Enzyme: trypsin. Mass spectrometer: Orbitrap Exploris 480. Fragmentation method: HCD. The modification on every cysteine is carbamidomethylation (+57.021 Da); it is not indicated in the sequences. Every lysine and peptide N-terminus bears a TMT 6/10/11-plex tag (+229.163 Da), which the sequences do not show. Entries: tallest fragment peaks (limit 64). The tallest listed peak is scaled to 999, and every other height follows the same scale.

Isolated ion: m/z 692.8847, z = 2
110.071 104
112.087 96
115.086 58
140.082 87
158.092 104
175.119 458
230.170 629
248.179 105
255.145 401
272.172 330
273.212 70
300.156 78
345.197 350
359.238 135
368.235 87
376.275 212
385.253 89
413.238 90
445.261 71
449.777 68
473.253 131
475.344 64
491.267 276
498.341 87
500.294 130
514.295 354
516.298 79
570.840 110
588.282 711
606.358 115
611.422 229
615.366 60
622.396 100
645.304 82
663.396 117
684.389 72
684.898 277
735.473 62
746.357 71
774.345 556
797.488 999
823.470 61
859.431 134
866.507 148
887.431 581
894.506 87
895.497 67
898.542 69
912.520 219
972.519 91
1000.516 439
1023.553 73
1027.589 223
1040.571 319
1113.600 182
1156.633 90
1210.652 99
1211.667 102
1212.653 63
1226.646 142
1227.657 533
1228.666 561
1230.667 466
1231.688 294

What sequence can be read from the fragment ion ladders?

Precursor m/z = 692.8847, charge = 2+, neutral mass = 1383.755 Da.

y series, C-terminal residue first, counted from water plus a proton (19.018):
y1 175.119: +156.101 = R
y2 272.172: +97.053 = P
y3 385.253: +113.081 = L/I
y4 498.341: +113.088 = L/I
y5 611.422: +113.081 = L/I
y(n) 797.488: +186.066 = a gap that could be W, or A + D, or E + G
y(n) 912.520: +115.032 = D
y(n) 1040.571: +128.051 = Q
MH+ - last y ion: 344.19 = D with the terminal +229.16

b ions, from the N-terminus, starting at a proton (1.007):
b1 345.197: +344.190 = D with the terminal +229.16
b2 473.253: +128.056 = Q
b3 588.282: +115.029 = D
b4 645.304: +57.022 = G
b5 774.345: +129.041 = E
b6 887.431: +113.086 = L/I
b7 1000.516: +113.085 = L/I
b8 1113.600: +113.084 = L/I
b9 1210.652: +97.052 = P
What is left from the last b ion to MH+ less water: 156.10 = R

Sequence matched: DQDGEILLPR (theoretical mass 1383.756 Da). The ladders do not distinguish L from I.

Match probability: 99%
Ions assigned: 175.119 is y1; 272.172 is y2; 385.253 is y3; 498.341 is y4; 611.422 is y5; 797.488 is y7; 912.520 is y8; 1040.571 is y9; 345.197 is b1; 473.253 is b2; 588.282 is b3; 645.304 is b4; 774.345 is b5; 887.431 is b6; 1000.516 is b7; 1113.600 is b8; 1210.652 is b9; 158.092 is y1-NH3; 255.145 is y2-NH3; 894.506 is y8-H2O; 895.497 is y8-NH3; 1023.553 is y9-NH3; 445.261 is a2; 859.431 is a6; 972.519 is a7; 300.156 is internal GEI; 413.238 is internal GEIL; 112.087 is immonium R-NH3; 230.170 is intact tag